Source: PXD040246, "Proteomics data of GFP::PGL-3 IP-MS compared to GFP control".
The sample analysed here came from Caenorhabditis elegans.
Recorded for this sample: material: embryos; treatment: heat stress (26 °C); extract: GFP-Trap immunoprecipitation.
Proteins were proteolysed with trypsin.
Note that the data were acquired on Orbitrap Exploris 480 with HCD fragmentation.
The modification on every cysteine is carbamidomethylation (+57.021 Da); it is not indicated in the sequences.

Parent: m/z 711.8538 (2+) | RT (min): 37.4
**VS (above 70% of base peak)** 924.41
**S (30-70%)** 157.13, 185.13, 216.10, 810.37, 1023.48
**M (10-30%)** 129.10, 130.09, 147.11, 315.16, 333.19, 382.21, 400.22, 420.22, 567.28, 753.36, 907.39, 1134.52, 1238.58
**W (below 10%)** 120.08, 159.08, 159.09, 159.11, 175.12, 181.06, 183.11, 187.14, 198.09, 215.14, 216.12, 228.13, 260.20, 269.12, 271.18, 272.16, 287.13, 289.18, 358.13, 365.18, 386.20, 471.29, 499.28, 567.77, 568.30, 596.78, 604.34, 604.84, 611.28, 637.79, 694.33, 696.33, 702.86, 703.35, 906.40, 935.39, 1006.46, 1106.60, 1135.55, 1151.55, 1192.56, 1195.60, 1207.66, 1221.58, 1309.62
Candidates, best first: {"LASQVNGGEFSWK": "confident"}
Elemental formula: C64H95N17O20; Calculated monoisotopic mass: 1421.6939 Da; Precursor mass error: -0.6 ppm; Backbone bonds with an ion: 11 of 12; Precursor neutral mass: 1421.693 Da
Peak annotations: 147.11 = y1 | 333.19 = y2 | 420.22 = y3 | 696.33 = y5 | 753.36 = y6 | 810.37 = y7 | 924.41 = y8 | 1023.48 = y9 | 1151.55 = y10 | 1238.58 = y11 | 1309.62 = y12 | 185.13 = b2 | 272.16 = b3 | 400.22 = b4 | 499.28 = b5 | 129.10 = y1-H2O | 130.09 = y1-NH3 | 906.40 = y8-H2O | 907.39 = y8-NH3 | 1006.46 = y9-NH3 | 1134.52 = y10-NH3 | 567.77 = y10-NH3++ | 611.28 = y11-NH3++ | 382.21 = b4-H2O | 157.13 = a2 | 471.29 = a5 | 159.08 = internal AS | 198.09 = internal SQ-H2O | 216.10 = internal SQ | 228.13 = internal QV | 269.12 = internal ASQ-H2O | 287.13 = internal ASQ | 315.16 = internal SQV | 358.13 = internal NGGE | 386.20 = internal ASQV | 120.08 = Imm-F | 159.09 = Imm-W